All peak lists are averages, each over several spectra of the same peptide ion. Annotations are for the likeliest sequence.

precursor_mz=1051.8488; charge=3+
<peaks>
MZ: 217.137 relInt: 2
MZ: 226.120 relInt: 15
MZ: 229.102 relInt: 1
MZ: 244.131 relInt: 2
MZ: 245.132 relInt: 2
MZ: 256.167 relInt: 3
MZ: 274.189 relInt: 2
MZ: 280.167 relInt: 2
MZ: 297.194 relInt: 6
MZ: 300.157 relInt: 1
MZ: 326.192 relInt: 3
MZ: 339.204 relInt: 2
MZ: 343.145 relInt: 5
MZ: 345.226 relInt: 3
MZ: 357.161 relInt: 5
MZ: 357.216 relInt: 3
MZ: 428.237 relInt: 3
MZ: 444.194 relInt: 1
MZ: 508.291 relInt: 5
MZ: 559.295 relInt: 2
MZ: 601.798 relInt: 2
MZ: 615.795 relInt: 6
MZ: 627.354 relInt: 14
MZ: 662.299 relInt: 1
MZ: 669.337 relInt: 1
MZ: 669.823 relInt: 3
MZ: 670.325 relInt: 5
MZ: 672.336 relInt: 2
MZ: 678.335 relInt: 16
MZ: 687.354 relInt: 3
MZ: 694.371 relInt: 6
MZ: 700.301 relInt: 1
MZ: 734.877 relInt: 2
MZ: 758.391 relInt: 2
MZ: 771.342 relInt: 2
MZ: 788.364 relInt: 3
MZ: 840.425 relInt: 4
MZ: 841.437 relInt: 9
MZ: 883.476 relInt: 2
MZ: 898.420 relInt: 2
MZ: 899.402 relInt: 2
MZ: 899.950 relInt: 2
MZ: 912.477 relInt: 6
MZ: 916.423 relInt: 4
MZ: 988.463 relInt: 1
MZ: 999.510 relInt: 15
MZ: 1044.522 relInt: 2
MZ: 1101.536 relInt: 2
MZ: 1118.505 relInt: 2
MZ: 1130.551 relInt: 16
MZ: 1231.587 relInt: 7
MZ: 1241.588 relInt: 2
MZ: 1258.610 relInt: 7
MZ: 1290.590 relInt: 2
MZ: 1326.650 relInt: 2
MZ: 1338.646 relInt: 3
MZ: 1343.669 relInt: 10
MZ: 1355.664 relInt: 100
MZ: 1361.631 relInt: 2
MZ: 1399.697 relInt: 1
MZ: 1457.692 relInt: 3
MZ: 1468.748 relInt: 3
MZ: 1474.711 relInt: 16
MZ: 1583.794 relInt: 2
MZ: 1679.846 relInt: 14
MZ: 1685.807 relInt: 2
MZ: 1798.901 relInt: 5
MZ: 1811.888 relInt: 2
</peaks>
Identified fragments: [(274.189, "y2 +VR"), (345.226, "y3 +A"), (508.291, "y4 +Y"), (694.371, "y5 +W"), (841.437, "y6 +F"), (912.477, "y7 +A"), (999.510, "y8 +S"), (1130.551, "y9 +M"), (1258.610, "y10 +Q"), (1355.664, "y11 +P"), (678.335, "y11^2+"), (1468.748, "y12 +I"), (734.877, "y12^2+"), (1679.846, "y14 +PN"), (840.425, "y14^2+"), (256.167, "b3 +IAA"), (357.216, "b4 +T"), (788.364, "b8"), (916.423, "b9 +Q"), (1044.522, "b10 +K"), (1101.536, "b11 +G"), (615.795, "b12^2+ +E"), (1343.669, "b13 +I"), (672.336, "b13^2+"), (1474.711, "b14 +M"), (1685.807, "b16 +PN"), (1798.901, "b17 +I"), (899.950, "b17^2+"), (1241.588, "y10-NH3"), (1338.646, "y11-NH3"), (669.823, "y11-NH3^2+"), (339.204, "b4-H2O"), (700.301, "b7-NH3"), (771.342, "b8-NH3"), (898.420, "b9-H2O"), (899.402, "b9-NH3"), (1326.650, "b13-NH3"), (1457.692, "b14-NH3"), (217.137, "internal-IM-CO"), (226.120, "internal-PQ"), (229.102, "internal-MP"), (244.131, "internal-AAT"), (245.132, "internal-IM"), (300.157, "internal-GEI"), (343.145, "internal-MPN"), (357.161, "internal-PQM"), (444.194, "internal-PQMS"), (662.299, "internal-PQMSAF"), (670.325, "y11-NH3^2+ M+1")]
Proposed peptide: IAATMDNAQKGEIMPNIPQMSAFWYAVR
Confidence: 99%
Modified residues: none; Formula: C140H217N37O40S3; Calculated mass: 3152.5246 Da; Order taken from the database: I1-A3, M5-A8, P15-N16, V27-R28

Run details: The origin of the sample is Escherichia coli. Method used for fragmentation: HCD.